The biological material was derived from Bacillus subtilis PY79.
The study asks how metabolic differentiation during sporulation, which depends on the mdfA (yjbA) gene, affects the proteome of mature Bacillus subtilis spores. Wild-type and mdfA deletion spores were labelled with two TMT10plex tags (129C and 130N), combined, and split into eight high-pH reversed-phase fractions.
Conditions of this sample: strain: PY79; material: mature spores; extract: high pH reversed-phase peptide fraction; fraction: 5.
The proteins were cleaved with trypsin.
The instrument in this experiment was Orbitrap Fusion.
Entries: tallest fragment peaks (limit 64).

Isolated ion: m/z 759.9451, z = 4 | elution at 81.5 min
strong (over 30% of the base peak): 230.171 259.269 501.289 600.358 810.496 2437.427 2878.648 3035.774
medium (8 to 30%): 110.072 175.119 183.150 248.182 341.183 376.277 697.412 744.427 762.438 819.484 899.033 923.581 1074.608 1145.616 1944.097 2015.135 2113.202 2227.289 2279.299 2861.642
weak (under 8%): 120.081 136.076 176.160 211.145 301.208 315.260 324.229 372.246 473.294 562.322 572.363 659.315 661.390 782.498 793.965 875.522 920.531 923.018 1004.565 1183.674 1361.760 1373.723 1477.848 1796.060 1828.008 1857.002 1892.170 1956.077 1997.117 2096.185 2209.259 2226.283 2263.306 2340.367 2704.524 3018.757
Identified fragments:
* 175.119 = y_1+
* 183.150 = int PI-CO
* 211.145 = int PI
* 230.171 = tag ion
* 301.208 = b_1+
* 324.229 = int PII
* 372.246 = b_2+
* 473.294 = a_3+
* 501.289 = b_3+
* 572.363 = a_4+
* 600.358 = b_4+
* 659.315 = y_6+
* 697.412 = b_5+
* 782.498 = a_6+
* 810.496 = b_6+
* 923.018 = y_12++
* 923.581 = b_7+
* 1145.616 = y_8+
* 1373.723 = y_10+
* 1828.008 = y_12-NH3+
* 1892.170 = b_14+
* 1944.097 = y_13+
* 1997.117 = y_14-H2O+
* 2015.135 = y_14+
* 2096.185 = y_15-H2O+
* 2227.289 = y_16+
* 2340.367 = y_17+
* 2437.427 = y_18+
Rank 1: [TMT6plex]-AAEVPIIVAVNK[TMT6plex]IDK[TMT6plex]ESANPDR
Certainty: confident, 99%
Share of listed intensity explained: 47% | Bonds covered: 14 of 21 | Source protein: Translation initiation factor IF-2 (infB, P17889) | Location: 316-337 | Species: Bacillus subtilis | Observed mass: 3035.751 Da